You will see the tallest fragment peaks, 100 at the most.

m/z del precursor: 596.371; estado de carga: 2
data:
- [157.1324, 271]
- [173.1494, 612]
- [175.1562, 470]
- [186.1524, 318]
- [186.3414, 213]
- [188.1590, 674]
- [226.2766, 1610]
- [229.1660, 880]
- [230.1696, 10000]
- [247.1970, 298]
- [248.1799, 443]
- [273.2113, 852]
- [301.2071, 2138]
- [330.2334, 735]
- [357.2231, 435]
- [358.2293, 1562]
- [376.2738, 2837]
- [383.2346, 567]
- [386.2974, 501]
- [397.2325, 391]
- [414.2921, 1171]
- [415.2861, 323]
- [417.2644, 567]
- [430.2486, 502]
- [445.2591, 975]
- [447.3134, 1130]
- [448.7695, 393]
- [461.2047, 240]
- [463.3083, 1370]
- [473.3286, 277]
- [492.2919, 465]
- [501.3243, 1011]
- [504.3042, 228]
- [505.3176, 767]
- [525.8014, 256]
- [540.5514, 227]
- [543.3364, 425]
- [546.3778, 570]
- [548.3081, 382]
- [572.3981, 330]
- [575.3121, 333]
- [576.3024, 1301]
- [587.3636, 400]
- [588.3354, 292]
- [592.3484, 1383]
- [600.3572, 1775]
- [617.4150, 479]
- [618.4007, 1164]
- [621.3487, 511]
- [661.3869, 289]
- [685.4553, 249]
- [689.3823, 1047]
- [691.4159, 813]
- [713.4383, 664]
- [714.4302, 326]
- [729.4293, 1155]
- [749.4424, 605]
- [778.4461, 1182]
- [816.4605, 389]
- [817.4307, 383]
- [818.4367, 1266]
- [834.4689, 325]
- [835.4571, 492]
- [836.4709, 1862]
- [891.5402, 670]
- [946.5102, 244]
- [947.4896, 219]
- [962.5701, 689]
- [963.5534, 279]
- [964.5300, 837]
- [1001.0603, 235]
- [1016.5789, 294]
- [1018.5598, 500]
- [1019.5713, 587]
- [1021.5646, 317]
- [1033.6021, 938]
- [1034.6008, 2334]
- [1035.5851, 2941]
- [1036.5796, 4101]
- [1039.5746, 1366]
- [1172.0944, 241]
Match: (+229.16)-ALSVESK(+229.16)
ID confidence: very high
Modifications: a TMT 6/10/11-plex tag on the N-terminus and a TMT 6/10/11-plex tag on K7
Formula: C47[13C]8H96N10[15N]2O16
Theoretical neutral mass: 1190.7276 Da
Explained intensity: 36%
Bonds covered: 6 of 6
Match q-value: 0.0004
Source protein: Integrator complex subunit 7 (INTS7, Q9NVH2)
Species: Homo sapiens
Measured neutral mass: 1190.727 Da
Order not fixed by the main ion series: none
Peak assignments:
  230.1696 cleaved tag
  376.2738 y1
  301.2071 b1
  592.3484 y3
  463.3083 y2
  778.4461 y5
  414.2921 b2
  729.4293 b5
  501.3243 b3
  273.2113 a1
  691.4159 y4
  891.5402 y6
  386.2974 a2
  587.3636 precursor-H2O²⁺
  816.4605 b6
  473.3286 a3

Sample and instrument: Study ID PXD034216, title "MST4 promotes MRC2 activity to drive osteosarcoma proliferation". Species of origin: Homo sapiens. Sample details: strain: SaOS-2; material: osteosarcoma cells; tmt mix: MST4 overexpression and empty vector control, three replicates each. The proteins had been digested by trypsin. Tandem mass spectra were obtained on Orbitrap Fusion by means of HCD fragmentation.